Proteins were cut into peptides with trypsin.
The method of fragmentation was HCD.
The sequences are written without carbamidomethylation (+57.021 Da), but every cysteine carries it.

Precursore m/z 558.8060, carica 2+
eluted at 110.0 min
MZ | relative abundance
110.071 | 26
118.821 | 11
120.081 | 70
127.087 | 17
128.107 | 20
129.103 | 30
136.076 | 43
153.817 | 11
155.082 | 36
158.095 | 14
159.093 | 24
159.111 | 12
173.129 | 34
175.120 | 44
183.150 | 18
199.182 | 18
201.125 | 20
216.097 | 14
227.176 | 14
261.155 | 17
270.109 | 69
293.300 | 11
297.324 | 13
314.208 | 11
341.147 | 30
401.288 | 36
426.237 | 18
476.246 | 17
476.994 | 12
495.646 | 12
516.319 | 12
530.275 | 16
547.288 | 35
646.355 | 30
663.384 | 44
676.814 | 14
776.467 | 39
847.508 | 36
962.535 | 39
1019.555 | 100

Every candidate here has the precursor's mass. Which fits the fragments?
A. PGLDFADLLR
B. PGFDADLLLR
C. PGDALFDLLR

C = PGDALFDLLR.

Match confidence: 99%
Annotated peaks: [(175.120, "y1"), (401.288, "y3"), (516.319, "y4"), (663.384, "y5"), (776.467, "y6"), (847.508, "y7"), (962.535, "y8"), (1019.555, "y9"), (155.082, "b2"), (270.109, "b3"), (341.147, "b4"), (158.095, "y1-NH3"), (646.355, "y5-NH3"), (127.087, "a2"), (199.182, "internal LL-CO"), (227.176, "internal LL"), (120.081, "imm. F")]